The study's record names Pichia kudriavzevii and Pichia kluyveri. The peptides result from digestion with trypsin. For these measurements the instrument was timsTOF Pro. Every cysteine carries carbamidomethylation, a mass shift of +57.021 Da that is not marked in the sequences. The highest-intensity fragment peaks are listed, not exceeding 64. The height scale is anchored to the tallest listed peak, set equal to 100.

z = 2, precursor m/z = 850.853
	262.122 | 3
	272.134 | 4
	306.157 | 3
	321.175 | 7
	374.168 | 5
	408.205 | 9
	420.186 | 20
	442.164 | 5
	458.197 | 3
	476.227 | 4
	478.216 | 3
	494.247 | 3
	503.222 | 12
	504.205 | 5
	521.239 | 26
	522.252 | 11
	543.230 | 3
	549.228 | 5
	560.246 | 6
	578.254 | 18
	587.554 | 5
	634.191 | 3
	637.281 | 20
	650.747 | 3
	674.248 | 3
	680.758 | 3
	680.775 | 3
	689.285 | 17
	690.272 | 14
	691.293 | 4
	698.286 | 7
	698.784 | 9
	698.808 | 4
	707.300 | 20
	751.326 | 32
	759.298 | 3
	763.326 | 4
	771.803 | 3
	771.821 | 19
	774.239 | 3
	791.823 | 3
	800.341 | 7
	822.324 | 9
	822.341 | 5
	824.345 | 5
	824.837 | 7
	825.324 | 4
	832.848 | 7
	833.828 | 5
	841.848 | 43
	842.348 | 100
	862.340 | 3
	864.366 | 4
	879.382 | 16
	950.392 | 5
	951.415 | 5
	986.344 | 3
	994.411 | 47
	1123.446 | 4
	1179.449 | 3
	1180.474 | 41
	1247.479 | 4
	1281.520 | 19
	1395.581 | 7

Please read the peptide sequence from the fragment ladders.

Precursor neutral mass is 1699.691 Da (m/z 850.853, charge state 2+).

The y ions, taken from the C-terminus, build up from water plus a proton (19.018):
y ion 321.175: +302.157 = a gap of unknown composition
y ion 408.205: +87.030 = S
y ion 522.252: +114.047 = N
y ion 637.281: +115.029 = D
y ion 751.326: +114.045 = N
y ion 879.382: +128.056 = Q
y ion 994.411: +115.029 = D
y ion 1123.446: +129.035 = E
y ion 1180.474: +57.028 = G
y ion 1281.520: +101.046 = T
y ion 1395.581: +114.061 = N
From the final y ion to the full peptide (MH+): 305.12 = a gap of unknown composition

b series, read from the N-terminus, starting from a proton (1.007):
b ion 420.186: +419.179 = a gap of unknown composition
b ion 521.239: +101.053 = T
b ion 578.254: +57.015 = G
b ion 707.300: +129.046 = E
b ion 822.324: +115.024 = D
b ion 950.392: +128.068 = Q
b ion 1179.449: +229.057 = a gap, perhaps D + N

Sequence with mass gaps: <305.12>NTGEDQNDNS<302.157>.

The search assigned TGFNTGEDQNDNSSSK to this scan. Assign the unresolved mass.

305.12: TGF, 305.138 by calculation
302.157: SSK, 302.159 by calculation
Total: 1699.692 Da calculated, 1699.691 Da from the precursor.

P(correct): 0.99
Peak assignments: 321.175: y(3); 408.205: y(4); 522.252: y(5); 637.281: y(6); 751.326: y(7); 879.382: y(8); 994.411: y(9); 1123.446: y(10); 1180.474: y(11); 1281.520: y(12); 1395.581: y(13); 698.286: y(13)²⁺; 771.821: y(14)²⁺; 800.341: y(15)²⁺; 420.186: b(4); 521.239: b(5); 578.254: b(6); 707.300: b(7); 822.324: b(8); 950.392: b(9); 1179.449: b(11); 862.340: y(8)-NH3; 791.823: y(15)-NH3²⁺; 503.222: b(5)-H2O; 504.205: b(5)-NH3; 560.246: b(6)-H2O; 689.285: b(7)-H2O; 690.272: b(7)-NH3; 841.848: precursor-H2O²⁺; 842.348: precursor-NH3²⁺; 698.784: y(13)²⁺ iso1